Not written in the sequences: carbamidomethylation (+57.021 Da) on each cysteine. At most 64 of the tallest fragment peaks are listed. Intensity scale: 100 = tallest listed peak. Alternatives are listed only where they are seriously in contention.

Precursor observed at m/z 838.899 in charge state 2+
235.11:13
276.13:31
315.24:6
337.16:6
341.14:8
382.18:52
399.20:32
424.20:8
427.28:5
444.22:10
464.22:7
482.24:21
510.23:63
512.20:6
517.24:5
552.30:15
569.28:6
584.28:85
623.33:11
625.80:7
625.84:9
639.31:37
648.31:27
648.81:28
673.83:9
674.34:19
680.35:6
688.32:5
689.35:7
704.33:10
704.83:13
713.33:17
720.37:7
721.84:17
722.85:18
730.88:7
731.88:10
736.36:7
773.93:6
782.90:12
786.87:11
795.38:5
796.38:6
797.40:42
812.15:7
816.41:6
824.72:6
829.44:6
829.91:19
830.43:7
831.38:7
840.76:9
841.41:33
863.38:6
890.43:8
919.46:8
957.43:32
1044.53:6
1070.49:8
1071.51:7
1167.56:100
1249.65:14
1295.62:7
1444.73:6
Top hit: SFFQPICSSAFMVR - very strong
PTMs: only the fixed ones
Chemical formula: C76H113N19O20S2
Backbone bonds with an ion: 8 of 13
Observed mass: 1675.783 Da
Explained peaks: internal FQ (276.13), b3+ (382.18), y7++ (399.20), a4+ (482.24), b4+ (510.23), y4+ (552.30), y10++ (584.28), y5+ (623.33), y11-H2O++ (639.31), y11++ (648.31), y11++ 13C (648.81), y12-NH3++ (713.33), b6+ (720.37), y12++ (721.84), y13-NH3++ (786.87), y13++ (795.38), y7+ (797.40), b7-NH3+ (863.38), y8+ (957.43), y10+ (1167.56), y11+ (1295.62)

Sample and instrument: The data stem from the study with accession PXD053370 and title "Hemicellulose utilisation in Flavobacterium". Species sampled: Flavobacterium sp. F52. Sample details: strain: DSM2064 (UW101); material: whole cells; medium: minimal A medium with xyloglucan. The proteins had been digested by trypsin. Instrument: Orbitrap Fusion.